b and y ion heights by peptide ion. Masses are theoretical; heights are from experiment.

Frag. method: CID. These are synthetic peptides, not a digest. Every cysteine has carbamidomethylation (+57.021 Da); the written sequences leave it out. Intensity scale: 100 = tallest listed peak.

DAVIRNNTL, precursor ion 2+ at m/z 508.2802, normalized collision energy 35
187.071 <14%> <b2>
233.150 <5%> <y2>
278.166 <1%> <b5^2>
286.140 <37%> <b3>
309.172 <1%> <y5^2>
347.193 <1%> <y3>
365.714 <1%> <y6^2>
392.209 <1%> <b7^2>
399.224 <13%> <b4>
415.248 <36%> <y7^2>
442.733 <100%> <b8^2>
450.767 <1%> <y8^2>
461.235 <5%> <y4>
555.325 <9%> <b5>
617.337 <31%> <y5>
669.368 <3%> <b6>
730.421 <67%> <y6>
783.411 <9%> <b7>
829.489 <9%> <y7>
884.458 <12%> <b8>
900.526 <1%> <y8>

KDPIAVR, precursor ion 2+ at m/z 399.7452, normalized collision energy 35
175.119 <7%> <y1>
229.658 <1%> <y4^2>
244.129 <18%> <b2>
274.187 <1%> <y2>
278.184 <11%> <y5^2>
312.689 <1%> <b6^2>
335.698 <3%> <y6^2>
345.224 <4%> <y3>
454.266 <1%> <b4>
458.309 <3%> <y4>
525.303 <1%> <b5>
555.361 <100%> <y5>
624.372 <5%> <b6>
670.388 <42%> <y6>

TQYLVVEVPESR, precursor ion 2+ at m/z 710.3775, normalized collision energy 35
230.114 <8%> <b2>
262.151 <4%> <y2>
391.194 <2%> <y3>
393.177 <16%> <b3>
408.217 <1%> <y7^2>
457.751 <1%> <y8^2>
488.246 <99%> <y4>
506.261 <20%> <b4>
514.293 <2%> <y9^2>
587.315 <60%> <y5>
595.824 <8%> <y10^2>
605.329 <54%> <b5>
704.398 <2%> <b6>
716.357 <14%> <y6>
815.426 <100%> <y7>
833.440 <30%> <b7>
914.494 <51%> <y8>
932.509 <63%> <b8>
1027.578 <16%> <y9>
1029.562 <2%> <b9>
1158.604 <3%> <b10>
1190.642 <29%> <y10>
1245.636 <3%> <b11>
1318.700 <1%> <y11>

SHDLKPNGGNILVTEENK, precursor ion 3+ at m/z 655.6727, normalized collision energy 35
225.098 <13%> <b2>
227.108 <1%> <b4^2>
260.124 <1%> <y4^2>
261.156 <6%> <y2>
291.156 <1%> <b5^2>
310.648 <2%> <y5^2>
339.682 <1%> <b6^2>
340.125 <10%> <b3>
360.182 <2%> <y6^2>
390.198 <3%> <y3>
416.724 <2%> <y7^2>
425.214 <2%> <b8^2>
453.209 <14%> <b4>
473.266 <2%> <y8^2>
510.746 <16%> <b10^2>
519.241 <9%> <y4>
530.288 <3%> <y9^2>
558.798 <30%> <y10^2>
567.289 <68%> <b11^2>
581.304 <8%> <b5>
587.309 <2%> <y11^2>
620.289 <51%> <y5>
623.831 <65%> <b12^2>
644.331 <39%> <y12^2>
673.365 <22%> <b13^2>
678.357 <1%> <b6>
692.857 <12%> <y13^2>
719.357 <70%> <y6>
723.889 <9%> <b14^2>
756.904 <5%> <y14^2>
788.410 <8%> <b15^2>
792.400 <4%> <b7>
832.441 <89%> <y7>
849.421 <2%> <b8>
852.931 <22%> <b16^2>
870.960 <100%> <y16^2>
906.443 <4%> <b9>
909.953 <7%> <b17^2>
939.489 <1%> <y17^2>
945.525 <6%> <y8>
1020.486 <4%> <b10>
1059.568 <3%> <y9>
1116.589 <3%> <y10>
1133.570 <3%> <b11>
1173.611 <1%> <y11>
1246.654 <1%> <b12>
1287.654 <1%> <y12>
1345.722 <2%> <b13>
1384.707 <5%> <y13>
1575.812 <1%> <b15>

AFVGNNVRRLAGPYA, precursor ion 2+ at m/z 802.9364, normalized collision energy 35
253.118 <2%> <y2>
318.181 <4%> <b3>
350.171 <7%> <y3>
374.211 <2%> <y7^2>
375.203 <1%> <b4>
407.193 <5%> <y4>
452.262 <1%> <y8^2>
478.230 <2%> <y5>
489.246 <1%> <b5>
501.796 <3%> <y9^2>
507.783 <9%> <b9^2>
564.325 <4%> <b10^2>
591.314 <2%> <y6>
599.844 <13%> <b11^2>
603.289 <2%> <b6>
628.355 <8%> <b12^2>
644.349 <5%> <y12^2>
693.884 <14%> <y13^2>
702.357 <28%> <b7>
747.415 <13%> <y7>
758.413 <55%> <b14^2>
767.418 <100%> <y14^2>
858.458 <6%> <b8>
903.516 <2%> <y8>
1002.584 <2%> <y9>
1014.559 <2%> <b9>
1116.627 <1%> <y10>
1127.643 <1%> <b10>
1198.680 <1%> <b11>
1230.670 <1%> <y11>
1255.702 <1%> <b12>
1287.692 <1%> <y12>
1352.755 <1%> <b13>
1386.760 <1%> <y13>

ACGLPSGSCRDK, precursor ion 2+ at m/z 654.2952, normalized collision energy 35
232.075 <4%> <b2>
262.140 <1%> <y2>
289.096 <23%> <b3>
402.181 <10%> <b4>
405.182 <1%> <y7^2>
418.241 <1%> <y3>
453.709 <13%> <y8^2>
499.233 <2%> <b5>
510.251 <5%> <y9^2>
538.761 <15%> <y10^2>
578.271 <3%> <y4>
581.242 <14%> <b11^2>
586.265 <1%> <b6>
618.777 <10%> <y11^2>
643.287 <2%> <b7>
665.304 <1%> <y5>
722.325 <5%> <y6>
730.319 <1%> <b8>
809.357 <5%> <y7>
890.349 <1%> <b9>
906.410 <100%> <y8>
1019.494 <4%> <y9>
1046.451 <2%> <b10>
1076.515 <7%> <y10>
1161.478 <5%> <b11>

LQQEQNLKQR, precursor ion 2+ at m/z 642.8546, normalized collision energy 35
242.150 <17%> <b2>
303.178 <27%> <y2>
329.703 <1%> <y5^2>
370.208 <10%> <b3>
393.733 <2%> <y6^2>
431.272 <41%> <y3>
458.254 <1%> <y7^2>
491.769 <1%> <b8^2>
499.251 <11%> <b4>
522.283 <62%> <y8^2>
544.357 <21%> <y4>
555.799 <1%> <b9^2>
586.313 <27%> <y9^2>
627.310 <6%> <b5>
658.399 <33%> <y5>
741.353 <5%> <b6>
786.458 <55%> <y6>
854.437 <15%> <b7>
915.501 <57%> <y7>
982.532 <5%> <b8>
1043.559 <100%> <y8>
1110.590 <13%> <b9>
1171.618 <1%> <y9>

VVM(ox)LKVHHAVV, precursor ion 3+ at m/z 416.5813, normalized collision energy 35
118.086 <1%> <y1>
199.144 <8%> <b2>
213.129 <1%> <y4^2>
217.155 <3%> <y2>
281.658 <1%> <y5^2>
288.192 <1%> <y3>
294.183 <1%> <b5^2>
331.193 <1%> <y6^2>
343.717 <1%> <b6^2>
346.180 <2%> <b3>
395.240 <7%> <y7^2>
425.251 <1%> <y4>
451.782 <6%> <y8^2>
459.264 <1%> <b4>
480.776 <3%> <b8^2>
516.295 <40%> <b9^2>
525.300 <53%> <y9^2>
562.310 <1%> <y5>
565.829 <100%> <b10^2>
574.834 <19%> <y10^2>
587.359 <1%> <b5>
661.378 <1%> <y6>
686.427 <1%> <b6>
789.473 <1%> <y7>
823.486 <1%> <b7>
902.557 <1%> <y8>
960.545 <1%> <b8>
1031.582 <1%> <b9>

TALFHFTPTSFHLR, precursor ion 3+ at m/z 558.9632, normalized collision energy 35
173.092 <12%> <b2>
175.119 <3%> <y1>
213.135 <5%> <y3^2>
286.176 <20%> <b3>
286.669 <20%> <y4^2>
288.203 <9%> <y2>
330.185 <9%> <y5^2>
359.190 <2%> <b6^2>
380.709 <3%> <y6^2>
409.713 <5%> <b7^2>
425.262 <25%> <y3>
429.235 <46%> <y7^2>
433.245 <5%> <b4>
458.240 <8%> <b8^2>
479.759 <8%> <y8^2>
508.764 <8%> <b9^2>
552.280 <4%> <b10^2>
553.293 <37%> <y9^2>
570.303 <8%> <b5>
572.330 <18%> <y4>
621.823 <68%> <y10^2>
625.814 <2%> <b11^2>
659.362 <32%> <y5>
694.343 <8%> <b12^2>
695.357 <59%> <y11^2>
717.372 <11%> <b6>
750.885 <4%> <b13^2>
751.899 <100%> <y12^2>
760.410 <14%> <y6>
787.417 <14%> <y13^2>
818.420 <30%> <b7>
857.463 <32%> <y7>
915.472 <1%> <b8>
958.510 <9%> <y8>
1016.520 <2%> <b9>
1103.552 <2%> <b10>
1105.579 <7%> <y9>
1242.638 <1%> <y10>
1250.620 <1%> <b11>
1387.679 <1%> <b12>

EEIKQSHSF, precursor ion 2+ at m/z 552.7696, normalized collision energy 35
166.086 <7%> <y1>
253.118 <44%> <y2>
259.092 <27%> <b2>
303.138 <1%> <y5^2>
358.185 <5%> <b6^2>
367.185 <13%> <y6^2>
372.177 <14%> <b3>
390.177 <20%> <y3>
423.727 <85%> <y7^2>
426.714 <36%> <b7^2>
470.230 <100%> <b8^2>
477.209 <21%> <y4>
488.248 <14%> <y8^2>
500.271 <8%> <b4>
605.268 <34%> <y5>
628.330 <6%> <b5>
715.362 <11%> <b6>
733.363 <47%> <y6>
846.447 <39%> <y7>
852.421 <40%> <b7>
939.453 <1%> <b8>
975.489 <1%> <y8>